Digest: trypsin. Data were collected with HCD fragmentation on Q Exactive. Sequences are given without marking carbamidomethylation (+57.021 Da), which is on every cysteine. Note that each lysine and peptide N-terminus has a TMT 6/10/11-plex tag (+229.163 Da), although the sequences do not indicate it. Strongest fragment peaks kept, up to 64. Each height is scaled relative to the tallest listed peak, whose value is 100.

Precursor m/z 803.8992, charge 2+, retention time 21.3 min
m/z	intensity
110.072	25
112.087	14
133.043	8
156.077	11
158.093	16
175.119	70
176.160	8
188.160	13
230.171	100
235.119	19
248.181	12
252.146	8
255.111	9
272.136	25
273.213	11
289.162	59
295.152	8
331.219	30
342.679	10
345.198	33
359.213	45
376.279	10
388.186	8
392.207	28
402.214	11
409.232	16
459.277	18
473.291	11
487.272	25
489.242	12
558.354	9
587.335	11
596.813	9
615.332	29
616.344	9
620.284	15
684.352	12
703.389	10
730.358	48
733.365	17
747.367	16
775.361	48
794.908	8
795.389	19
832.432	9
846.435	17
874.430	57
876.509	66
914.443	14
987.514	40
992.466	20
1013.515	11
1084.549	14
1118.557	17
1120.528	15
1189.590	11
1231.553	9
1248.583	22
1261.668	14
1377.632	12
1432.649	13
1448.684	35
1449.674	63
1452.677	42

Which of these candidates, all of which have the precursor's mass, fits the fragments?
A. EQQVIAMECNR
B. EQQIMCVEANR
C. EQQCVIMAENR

C

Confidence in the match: near certain
Matched peaks:
| m/z | ion |
|---|---|
| 112.087 | R-NH3 immonium |
| 133.043 | C(cam) immonium |
| 158.093 | y1-NH3 |
| 175.119 | y1 |
| 230.171 | intact tag |
| 272.136 | y2-NH3 |
| 289.162 | y2 |
| 331.219 | a1 |
| 359.213 | b1 |
| 459.277 | a2 |
| 487.272 | b2 |
| 489.242 | y4 |
| 587.335 | a3 |
| 615.332 | b3 |
| 620.284 | y5 |
| 733.365 | y6 |
| 747.367 | a4 |
| 775.361 | b4 |
| 795.389 | precursor-NH3++ |
| 832.432 | y7 |
| 846.435 | a5 |
| 874.430 | b5 |
| 987.514 | b6 |
| 992.466 | y8 |
| 1118.557 | b7 |
| 1120.528 | y9 |
| 1189.590 | b8 |
| 1231.553 | y10-NH3 |
| 1248.583 | y10 |